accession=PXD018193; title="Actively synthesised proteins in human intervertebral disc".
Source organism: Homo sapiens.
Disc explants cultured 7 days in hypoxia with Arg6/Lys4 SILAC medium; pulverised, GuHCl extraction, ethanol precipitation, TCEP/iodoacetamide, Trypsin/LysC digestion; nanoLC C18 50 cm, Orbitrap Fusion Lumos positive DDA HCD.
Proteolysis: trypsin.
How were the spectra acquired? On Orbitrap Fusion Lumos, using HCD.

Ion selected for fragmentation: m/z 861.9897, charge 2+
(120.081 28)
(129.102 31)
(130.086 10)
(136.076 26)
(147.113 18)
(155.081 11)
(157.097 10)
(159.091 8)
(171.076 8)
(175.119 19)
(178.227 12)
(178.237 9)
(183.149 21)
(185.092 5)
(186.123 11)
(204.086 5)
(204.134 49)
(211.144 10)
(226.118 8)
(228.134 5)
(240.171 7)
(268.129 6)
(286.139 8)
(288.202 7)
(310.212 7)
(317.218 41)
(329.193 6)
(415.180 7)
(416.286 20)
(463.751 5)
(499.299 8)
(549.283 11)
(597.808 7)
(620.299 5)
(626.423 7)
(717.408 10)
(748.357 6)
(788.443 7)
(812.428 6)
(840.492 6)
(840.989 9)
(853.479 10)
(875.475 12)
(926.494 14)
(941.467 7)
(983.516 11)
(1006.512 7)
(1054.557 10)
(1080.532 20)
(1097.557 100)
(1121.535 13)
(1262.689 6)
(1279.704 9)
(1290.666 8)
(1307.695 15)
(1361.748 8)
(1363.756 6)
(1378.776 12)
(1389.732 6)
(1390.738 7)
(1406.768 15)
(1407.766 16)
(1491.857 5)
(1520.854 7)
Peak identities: 147.113 -> y1 +K | 204.134 -> y2 +G | 317.218 -> y3 +L | 416.286 -> y4 +V | 626.423 -> y6 +PI | 157.097 -> b1 +[Carbamyl]-I | 286.139 -> b2 +E | 415.180 -> b3 +E | 926.494 -> b7 | 463.751 -> b7²⁺ | 983.516 -> b8 +G | 1097.557 -> b9 +N | 549.283 -> b9²⁺ | 597.808 -> b10²⁺ +P | 1307.695 -> b11 +I | 1406.768 -> b12 +V | 130.086 -> y1-NH3 | 186.123 -> y2-H2O | 268.129 -> b2-H2O | 1080.532 -> b9-NH3 | 1290.666 -> b11-NH3 | 1389.732 -> b12-NH3 | 129.102 -> a1 | 1279.704 -> a11 | 1378.776 -> a12 | 853.479 -> precursor-NH3²⁺ | 183.149 -> internal PI-CO | 211.144 -> internal PI | 310.212 -> internal PIV | 1390.738 -> b12-NH3 13C | 1407.766 -> b12 13C
Ranking:
  [Carbamyl]-IEEIRLEGNPIVLGK [80%]